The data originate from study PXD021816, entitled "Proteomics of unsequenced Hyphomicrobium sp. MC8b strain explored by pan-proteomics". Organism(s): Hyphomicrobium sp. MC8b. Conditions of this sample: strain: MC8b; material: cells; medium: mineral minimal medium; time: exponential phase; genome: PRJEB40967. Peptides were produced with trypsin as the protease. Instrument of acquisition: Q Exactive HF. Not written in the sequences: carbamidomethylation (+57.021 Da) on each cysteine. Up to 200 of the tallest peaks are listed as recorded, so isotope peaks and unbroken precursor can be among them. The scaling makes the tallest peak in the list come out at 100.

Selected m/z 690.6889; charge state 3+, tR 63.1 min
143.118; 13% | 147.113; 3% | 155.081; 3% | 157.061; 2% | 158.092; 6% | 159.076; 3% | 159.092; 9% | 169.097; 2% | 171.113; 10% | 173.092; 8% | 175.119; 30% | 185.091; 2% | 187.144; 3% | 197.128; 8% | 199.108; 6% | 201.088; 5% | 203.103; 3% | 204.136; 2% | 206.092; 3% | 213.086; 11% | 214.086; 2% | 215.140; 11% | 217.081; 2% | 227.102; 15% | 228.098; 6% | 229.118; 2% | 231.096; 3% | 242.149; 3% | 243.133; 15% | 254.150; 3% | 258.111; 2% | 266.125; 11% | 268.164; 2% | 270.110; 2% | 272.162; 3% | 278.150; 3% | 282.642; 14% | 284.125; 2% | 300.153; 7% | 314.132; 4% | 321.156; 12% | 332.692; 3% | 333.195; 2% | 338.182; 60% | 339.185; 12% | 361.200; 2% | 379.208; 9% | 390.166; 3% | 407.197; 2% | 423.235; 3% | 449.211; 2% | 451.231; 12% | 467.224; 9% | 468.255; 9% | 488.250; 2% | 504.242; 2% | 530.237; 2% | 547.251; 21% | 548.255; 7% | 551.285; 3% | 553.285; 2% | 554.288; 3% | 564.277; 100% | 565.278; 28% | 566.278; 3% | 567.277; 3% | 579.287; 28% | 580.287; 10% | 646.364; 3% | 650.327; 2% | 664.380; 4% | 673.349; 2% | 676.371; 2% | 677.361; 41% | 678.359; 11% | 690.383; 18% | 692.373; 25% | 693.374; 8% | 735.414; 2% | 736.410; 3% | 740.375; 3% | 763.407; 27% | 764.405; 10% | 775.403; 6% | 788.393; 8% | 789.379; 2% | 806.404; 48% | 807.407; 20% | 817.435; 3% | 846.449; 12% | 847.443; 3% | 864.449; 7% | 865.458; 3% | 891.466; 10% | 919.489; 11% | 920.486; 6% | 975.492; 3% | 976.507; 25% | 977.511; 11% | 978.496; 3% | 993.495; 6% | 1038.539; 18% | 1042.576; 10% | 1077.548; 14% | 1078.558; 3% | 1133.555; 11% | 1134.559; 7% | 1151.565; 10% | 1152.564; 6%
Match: AEIHQLATETGLEIPEYR
Match confidence: 0.99
Mods: none
Chemical formula: C91H144N24O31
Theoretical neutral mass: 2069.0429 Da
Share of listed intensity explained: 82%
Backbone bonds with an ion: 15 of 17
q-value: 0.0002
Protein: RNA polymerase sigma factor RpoD (rpoD, N0BCL1)
Precursor neutral mass: 2069.045 Da
Order taken from the database: A1-E2, I3-H4
Peak annotations: [(564.277, "y4"), (338.182, "y2"), (806.404, "y6"), (677.361, "y5"), (175.119, "y1"), (579.287, "b5"), (565.278, "y4 iso1"), (763.407, "b7"), (692.373, "b6"), (976.507, "y8"), (547.251, "y4-NH3"), (807.407, "y6 iso1"), (227.102, "internal PE"), (243.133, "internal EI"), (282.642, "y4++"), (1077.548, "y9"), (143.118, "internal GL-CO"), (339.185, "y2 iso1"), (321.156, "y2-NH3"), (451.231, "b4"), (846.449, "b8-H2O"), (678.359, "y5 iso1"), (919.489, "y7"), (1133.555, "b11-H2O"), (977.511, "y8 iso1"), (266.125, "internal HQ"), (213.086, "internal TE-H2O"), (215.140, "internal EI-CO"), (1151.565, "b11"), (764.405, "b7 iso1"), (171.113, "internal GL"), (580.287, "b5 iso1"), (467.224, "y3"), (379.208, "internal IHQ"), (788.393, "y6-H2O"), (173.092, "a2"), (693.374, "b6 iso1"), (300.153, "internal GLE"), (548.255, "y4-NH3 iso1"), (864.449, "b8"), (1134.559, "b11-H2O iso1"), (158.092, "y1-NH3"), (199.108, "internal PE-CO"), (1152.564, "b11 iso1"), (920.486, "y7 iso1"), (993.495, "b9"), (201.088, "b2"), (664.380, "a6"), (1078.558, "y9 iso1"), (159.076, "internal TG"), (975.492, "b9-H2O"), (390.166, "internal PEY"), (231.096, "internal TE"), (242.149, "internal QL"), (423.235, "a4"), (566.278, "y4 iso2"), (865.458, "b8 iso1"), (203.103, "internal TE-CO"), (272.162, "internal TGL"), (254.150, "internal TGL-H2O"), (488.250, "b9-H2O++"), (789.379, "y6-NH3"), (735.414, "a7"), (449.211, "y3-H2O")]